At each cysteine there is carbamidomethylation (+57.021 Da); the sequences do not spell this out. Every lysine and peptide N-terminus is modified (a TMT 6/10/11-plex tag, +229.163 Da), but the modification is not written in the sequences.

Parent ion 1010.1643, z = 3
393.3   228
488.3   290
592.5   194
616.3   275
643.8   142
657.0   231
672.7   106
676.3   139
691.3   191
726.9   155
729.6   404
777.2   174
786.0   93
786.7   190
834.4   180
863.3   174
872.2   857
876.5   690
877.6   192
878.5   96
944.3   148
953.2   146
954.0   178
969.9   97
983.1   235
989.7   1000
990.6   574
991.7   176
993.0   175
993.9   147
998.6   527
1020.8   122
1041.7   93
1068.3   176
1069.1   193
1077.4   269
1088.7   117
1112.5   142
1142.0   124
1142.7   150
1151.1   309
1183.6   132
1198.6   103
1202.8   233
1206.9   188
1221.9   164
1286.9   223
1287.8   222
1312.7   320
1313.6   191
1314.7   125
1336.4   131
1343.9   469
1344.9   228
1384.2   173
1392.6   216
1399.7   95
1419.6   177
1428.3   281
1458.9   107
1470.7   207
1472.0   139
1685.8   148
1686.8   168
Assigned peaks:
393.3: b1
488.3: y4
616.3: y5
657.0: b8^2
672.7: y12^2
729.6: y6
872.2: b13^2
876.5: y7
877.6: y7 13C
989.7: y8
990.6: y8 13C
1020.8: b16^2
1068.3: b17-H2O^2
1077.4: b17^2
1088.7: y9
1112.5: b6
1183.6: b7
1286.9: y11
1287.8: y11 13C
1312.7: b8
1313.6: b8 13C
1343.9: y12
1344.9: y12 13C
1392.6: b22^2
1399.7: b9
1470.7: b10
1685.8: b12
1686.8: b12 13C
Peptide matches: {"YPWCEM[Oxidation]AESATNGPTVLFLQELAR": "very strong"}
Formula: C132[13C]4H207N32[15N]O41S2
Calculated mass: 3027.4673 Da
Error: +1.2 ppm
Share of listed intensity explained: 57%
Protein match: Beta-alanine synthase (PAPYR_7641, A0ABQ8UCJ0)
Location: 136-159
Species: Paratrimastix pyriformis

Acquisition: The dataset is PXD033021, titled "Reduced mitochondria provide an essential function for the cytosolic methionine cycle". Sample: Paratrimastix pyriformis. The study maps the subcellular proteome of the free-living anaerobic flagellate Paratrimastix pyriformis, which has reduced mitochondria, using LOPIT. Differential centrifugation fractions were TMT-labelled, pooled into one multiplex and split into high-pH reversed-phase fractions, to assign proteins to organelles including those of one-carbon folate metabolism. Sample details: material: cells; tmt channels: differential centrifugation subcellular fractions (LOPIT). Proteins were subjected to digestion with trypsin. Tandem mass spectra were obtained on Orbitrap Fusion by means of CID fragmentation. MS2 resolution: low (0.5 m/z tolerance).